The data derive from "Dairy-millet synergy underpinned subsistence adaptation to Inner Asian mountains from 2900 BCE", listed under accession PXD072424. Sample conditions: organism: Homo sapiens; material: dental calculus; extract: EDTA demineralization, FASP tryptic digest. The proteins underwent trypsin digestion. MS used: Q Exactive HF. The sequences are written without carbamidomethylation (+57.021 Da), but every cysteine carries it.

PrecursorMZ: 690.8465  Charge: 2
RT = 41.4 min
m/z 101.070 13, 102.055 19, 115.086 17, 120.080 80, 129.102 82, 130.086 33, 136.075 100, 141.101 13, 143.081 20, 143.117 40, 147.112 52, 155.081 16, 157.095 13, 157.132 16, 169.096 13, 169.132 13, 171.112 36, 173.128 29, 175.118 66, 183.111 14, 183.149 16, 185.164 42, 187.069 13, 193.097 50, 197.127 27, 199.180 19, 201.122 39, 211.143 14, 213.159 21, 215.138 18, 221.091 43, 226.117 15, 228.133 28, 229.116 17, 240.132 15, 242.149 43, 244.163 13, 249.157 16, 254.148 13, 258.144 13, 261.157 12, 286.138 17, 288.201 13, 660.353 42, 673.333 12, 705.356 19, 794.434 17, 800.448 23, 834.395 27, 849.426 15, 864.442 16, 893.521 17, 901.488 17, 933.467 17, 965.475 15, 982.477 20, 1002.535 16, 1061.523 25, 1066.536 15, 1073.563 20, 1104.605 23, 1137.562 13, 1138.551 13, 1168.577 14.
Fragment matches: {"102.055": "immonium E", "129.102": "y1-18", "130.086": "y1-17", "136.075": "immonium Y", "147.112": "y1", "193.097": "a2", "221.091": "b2", "228.133": "VGA internal", "705.356": "y7", "834.395": "y8", "933.467": "y9", "1061.523": "y11"}
Candidates, best first:
#1 GYVGAVEAADAMVK (confidence 90%)
Modifications: none
Mass error: +2.1 ppm
Intensity explained: 31%
Bonds covered: 6 of 13
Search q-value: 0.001
Order taken from the database: G1-Y2, G4-A5, A8-V13